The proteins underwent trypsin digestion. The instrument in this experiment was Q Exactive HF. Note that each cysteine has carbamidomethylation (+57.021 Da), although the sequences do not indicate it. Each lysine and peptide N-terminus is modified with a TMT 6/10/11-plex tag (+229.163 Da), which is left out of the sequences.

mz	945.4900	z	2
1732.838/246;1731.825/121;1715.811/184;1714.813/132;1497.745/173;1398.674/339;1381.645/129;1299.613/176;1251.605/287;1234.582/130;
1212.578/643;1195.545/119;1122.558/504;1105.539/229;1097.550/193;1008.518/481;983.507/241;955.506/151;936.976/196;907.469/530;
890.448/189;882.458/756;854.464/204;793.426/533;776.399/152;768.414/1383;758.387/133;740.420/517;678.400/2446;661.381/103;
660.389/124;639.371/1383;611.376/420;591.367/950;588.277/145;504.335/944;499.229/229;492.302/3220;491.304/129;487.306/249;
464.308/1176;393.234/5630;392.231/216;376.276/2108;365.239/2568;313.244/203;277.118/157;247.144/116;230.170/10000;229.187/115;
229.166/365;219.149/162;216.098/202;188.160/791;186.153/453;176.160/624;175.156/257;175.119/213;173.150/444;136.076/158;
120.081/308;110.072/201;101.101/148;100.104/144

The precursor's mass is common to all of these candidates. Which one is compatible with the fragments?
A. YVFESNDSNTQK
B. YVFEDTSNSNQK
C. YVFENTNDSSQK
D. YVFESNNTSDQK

Select C (YVFENTNDSSQK). The counts of b and y ions that match are 10 for A, 10 for B, 20 for C and 10 for D.

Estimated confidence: firm
Marked peaks:
| m/z | ion |
|---|---|
| 120.081 | Imm-F |
| 136.076 | Imm-Y |
| 216.098 | NT internal |
| 219.149 | VF-CO internal |
| 230.170 | tag ion |
| 247.144 | VF internal |
| 277.118 | FE internal |
| 365.239 | a1 |
| 376.276 | y1 |
| 393.234 | b1 |
| 464.308 | a2 |
| 487.306 | y2-NH3 |
| 492.302 | b2 |
| 504.335 | y2 |
| 591.367 | y3 |
| 611.376 | a3 |
| 639.371 | b3 |
| 660.389 | y4-H2O |
| 678.400 | y4 |
| 740.420 | a4 |
| 768.414 | b4 |
| 776.399 | y5-NH3 |
| 793.426 | y5 |
| 854.464 | a5 |
| 882.458 | b5 |
| 890.448 | y6-NH3 |
| 907.469 | y6 |
| 936.976 | parent-NH3++ |
| 955.506 | a6 |
| 983.507 | b6 |
| 1008.518 | y7 |
| 1097.550 | b7 |
| 1105.539 | y8-NH3 |
| 1122.558 | y8 |
| 1195.545 | b8-NH3 |
| 1212.578 | b8 |
| 1234.582 | y9-NH3 |
| 1251.605 | y9 |
| 1299.613 | b9 |
| 1381.645 | y10-NH3 |
| 1398.674 | y10 |
| 1497.745 | y11 |